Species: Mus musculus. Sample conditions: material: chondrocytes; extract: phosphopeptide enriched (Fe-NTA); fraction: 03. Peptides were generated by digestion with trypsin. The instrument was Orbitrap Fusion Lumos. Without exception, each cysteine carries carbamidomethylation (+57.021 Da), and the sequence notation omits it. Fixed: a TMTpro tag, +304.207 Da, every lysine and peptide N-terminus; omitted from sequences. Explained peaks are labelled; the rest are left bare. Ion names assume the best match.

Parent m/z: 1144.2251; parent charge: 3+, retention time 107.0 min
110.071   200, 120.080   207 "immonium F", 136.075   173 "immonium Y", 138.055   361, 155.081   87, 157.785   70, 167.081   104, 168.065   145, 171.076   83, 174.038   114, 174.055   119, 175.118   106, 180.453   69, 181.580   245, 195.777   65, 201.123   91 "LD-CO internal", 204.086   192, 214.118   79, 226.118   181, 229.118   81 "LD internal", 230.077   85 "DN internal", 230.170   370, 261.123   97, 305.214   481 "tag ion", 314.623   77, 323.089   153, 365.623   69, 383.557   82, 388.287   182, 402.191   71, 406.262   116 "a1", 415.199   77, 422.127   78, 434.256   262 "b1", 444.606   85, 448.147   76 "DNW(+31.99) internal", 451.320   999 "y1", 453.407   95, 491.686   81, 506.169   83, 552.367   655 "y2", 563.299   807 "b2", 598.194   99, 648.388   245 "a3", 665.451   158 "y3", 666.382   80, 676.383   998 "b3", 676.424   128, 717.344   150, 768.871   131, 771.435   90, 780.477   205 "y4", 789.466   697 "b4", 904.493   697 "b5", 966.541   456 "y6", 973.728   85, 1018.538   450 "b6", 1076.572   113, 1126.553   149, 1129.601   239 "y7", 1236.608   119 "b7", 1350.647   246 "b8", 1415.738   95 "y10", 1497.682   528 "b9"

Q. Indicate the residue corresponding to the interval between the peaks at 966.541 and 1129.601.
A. Delta = 163.060; match: tyrosine (Y) (residue mass 163.063).

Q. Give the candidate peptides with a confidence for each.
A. EEILDNW(+31.99)NM(+15.99)FVGSQATNYGEDLTK (0.90)

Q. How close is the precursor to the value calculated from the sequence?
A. Theory gives m/z 1144.2250; the error is then +0.1 ppm.

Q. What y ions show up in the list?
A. y1, y2, y3, y4, y6, y7 and y10.

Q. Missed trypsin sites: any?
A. There are none.